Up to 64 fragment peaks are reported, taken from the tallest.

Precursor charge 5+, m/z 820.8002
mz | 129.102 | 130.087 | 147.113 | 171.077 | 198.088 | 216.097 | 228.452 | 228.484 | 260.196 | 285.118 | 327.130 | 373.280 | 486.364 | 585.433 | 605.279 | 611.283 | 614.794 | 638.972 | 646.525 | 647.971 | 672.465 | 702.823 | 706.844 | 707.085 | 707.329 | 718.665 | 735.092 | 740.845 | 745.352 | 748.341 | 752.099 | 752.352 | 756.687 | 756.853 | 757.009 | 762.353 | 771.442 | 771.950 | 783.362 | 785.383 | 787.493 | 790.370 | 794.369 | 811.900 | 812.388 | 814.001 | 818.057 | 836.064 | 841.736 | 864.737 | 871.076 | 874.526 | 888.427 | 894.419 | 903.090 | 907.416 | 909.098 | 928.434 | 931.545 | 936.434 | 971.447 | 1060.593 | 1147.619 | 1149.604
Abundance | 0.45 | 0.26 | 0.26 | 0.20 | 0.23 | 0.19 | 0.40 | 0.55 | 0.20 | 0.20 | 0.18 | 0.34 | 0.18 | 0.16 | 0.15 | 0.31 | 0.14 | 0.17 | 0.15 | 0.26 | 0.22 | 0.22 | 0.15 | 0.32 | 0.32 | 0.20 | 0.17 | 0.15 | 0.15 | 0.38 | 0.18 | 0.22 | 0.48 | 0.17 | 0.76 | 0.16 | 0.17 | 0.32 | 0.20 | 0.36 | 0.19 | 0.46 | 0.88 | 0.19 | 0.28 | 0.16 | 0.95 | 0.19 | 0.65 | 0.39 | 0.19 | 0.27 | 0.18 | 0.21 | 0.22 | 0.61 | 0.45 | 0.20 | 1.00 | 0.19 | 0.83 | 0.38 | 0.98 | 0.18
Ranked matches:
1) DSGTLHHPHHHHSVPHQPDNLAASNTQSEGSDSVILLK (prob. 0.99)
PTMs: none
Elemental formula: C174H267N57O59
Calculated monoisotopic mass: 4098.9645 Da
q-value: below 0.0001
Protein match: Sentrin-specific protease 1 (SENP1, Q9P0U3)
Residues: 285-322
Measured neutral mass: 4098.965 Da
Stretches of unproven order: D1-H6, P8-S13, P15-H16, P18-D19, S24-Q27
Explained peaks: 129.10 y1-18; 130.09 y1-17; 147.11 y1; 198.09 internal-NT-18; 216.10 internal-NT; 260.20 y2; 327.13 internal-PDN; 373.28 y3; 486.36 y4; 585.43 y5; 605.28 b16(3+); 611.28 b6; 647.97 b17(3+); 672.47 y6; 718.67 b19(3+); 740.85 b13(2+); 748.34 b7; 756.69 b20(3+); 787.49 y7; 790.37 b14(2+); 794.37 b21(3+); 818.06 b22(3+); 841.74 b23(3+); 874.53 y8; 907.42 b16(2+); 931.55 y9; 971.45 b17(2+); 1060.59 y10; 1147.62 y11

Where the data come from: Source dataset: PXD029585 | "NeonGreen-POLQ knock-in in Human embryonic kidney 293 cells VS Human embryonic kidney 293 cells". The analysed material came from Homo sapiens. Conditions of this sample: strain: HEK-293T; material: nuclear extract; extract: mNeonGreen-Trap immunoprecipitation. The proteins underwent trypsin digestion. Acquired on Orbitrap Exploris 480 with HCD.